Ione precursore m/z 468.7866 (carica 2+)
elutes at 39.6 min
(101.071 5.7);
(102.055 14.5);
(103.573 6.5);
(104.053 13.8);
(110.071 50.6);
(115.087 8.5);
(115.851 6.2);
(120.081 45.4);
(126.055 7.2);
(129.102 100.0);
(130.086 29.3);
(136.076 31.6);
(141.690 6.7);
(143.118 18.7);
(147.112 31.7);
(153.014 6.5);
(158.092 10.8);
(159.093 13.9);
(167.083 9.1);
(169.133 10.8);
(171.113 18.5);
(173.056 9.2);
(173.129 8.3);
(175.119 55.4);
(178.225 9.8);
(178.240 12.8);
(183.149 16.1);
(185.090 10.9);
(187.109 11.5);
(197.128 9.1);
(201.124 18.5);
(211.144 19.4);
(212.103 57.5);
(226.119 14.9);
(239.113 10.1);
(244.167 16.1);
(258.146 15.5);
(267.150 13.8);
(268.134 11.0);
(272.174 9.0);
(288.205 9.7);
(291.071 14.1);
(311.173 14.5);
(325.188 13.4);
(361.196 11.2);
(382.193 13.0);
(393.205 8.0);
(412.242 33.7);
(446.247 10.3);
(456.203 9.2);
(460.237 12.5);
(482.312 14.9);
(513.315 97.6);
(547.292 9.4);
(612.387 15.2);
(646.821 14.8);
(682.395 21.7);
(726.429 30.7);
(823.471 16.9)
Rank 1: LPNVPLQR - 99%
Mods: none; Formula: C42H73N13O11; Calculated mass: 935.5553 Da; Error: +3.6 ppm; Protein match: Regulating synaptic membrane exocytosis protein 1 (Rims1, Q99NE5); Taxon: Mus musculus; Measured neutral mass: 935.559 Da; Order not fixed by the main ion series: P5-Q7
Matched peaks: [(175.119, "y1"), (513.315, "y4"), (612.387, "y5"), (726.429, "y6"), (823.471, "y7"), (412.242, "y7^2"), (211.144, "b2"), (325.188, "b3"), (158.092, "y1-NH3"), (183.149, "a2"), (311.173, "int. PNV"), (101.071, "imm. Q")]

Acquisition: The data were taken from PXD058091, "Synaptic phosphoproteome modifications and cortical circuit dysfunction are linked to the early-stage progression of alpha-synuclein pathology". The biological material was derived from Mus musculus. Sample conditions: strain: C57; material: sensorimotor cortex homogenate; treatment: monomeric alpha-synuclein (control); time: 3 months post-injection; extract: phosphopeptide enrichment (PolyMAC). The proteins underwent trypsin digestion. Setup: Orbitrap Fusion Lumos, HCD.